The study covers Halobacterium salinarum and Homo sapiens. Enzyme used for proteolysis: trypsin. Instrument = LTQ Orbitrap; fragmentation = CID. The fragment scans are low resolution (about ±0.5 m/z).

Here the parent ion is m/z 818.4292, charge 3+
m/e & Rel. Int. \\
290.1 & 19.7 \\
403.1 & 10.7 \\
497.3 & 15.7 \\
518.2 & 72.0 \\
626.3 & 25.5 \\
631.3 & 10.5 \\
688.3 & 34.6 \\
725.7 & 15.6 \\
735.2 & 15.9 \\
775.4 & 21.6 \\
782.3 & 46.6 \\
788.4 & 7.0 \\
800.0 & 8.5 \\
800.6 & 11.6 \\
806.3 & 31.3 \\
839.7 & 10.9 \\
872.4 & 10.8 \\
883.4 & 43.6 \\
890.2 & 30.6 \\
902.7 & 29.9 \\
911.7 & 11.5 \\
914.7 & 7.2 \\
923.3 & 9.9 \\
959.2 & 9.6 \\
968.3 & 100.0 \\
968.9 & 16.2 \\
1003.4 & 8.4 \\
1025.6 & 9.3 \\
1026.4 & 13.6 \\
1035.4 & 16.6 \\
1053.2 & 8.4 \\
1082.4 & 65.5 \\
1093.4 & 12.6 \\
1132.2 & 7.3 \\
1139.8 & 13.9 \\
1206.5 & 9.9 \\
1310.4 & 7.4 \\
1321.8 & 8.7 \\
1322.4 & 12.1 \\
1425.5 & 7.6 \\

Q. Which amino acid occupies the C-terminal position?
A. It is arginine (R).

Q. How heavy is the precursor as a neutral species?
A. Mass (neutral) 2452.266 Da, computed as (m/z − 1.00728) × 3.

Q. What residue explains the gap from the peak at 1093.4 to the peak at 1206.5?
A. Gap 113.1: leucine or isoleucine (L/I), residue mass 113.1.

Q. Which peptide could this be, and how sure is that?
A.
  QAAILEPSIAVLDEIDSGLDIDR (99%)

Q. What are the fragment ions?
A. 290.1 (y2); 403.1 (y3); 497.3 (b5); 518.2 (y4); 626.3 (b6); 631.3 (y5); 688.3 (y6); 725.7 (b14^2); 775.4 (y7); 782.3 (b15^2); 839.7 (b16^2); 872.4 (y8-H2O); 883.4 (b17^2); 890.2 (y8); 914.7 (y17^2); 923.3 (b9); 968.3 (b19^2); 1003.4 (y9); 1026.4 (b20^2 or y19-H2O^2); 1035.4 (y19^2); 1082.4 (b21^2); 1093.4 (b11); 1206.5 (b12); 1321.8 (b13)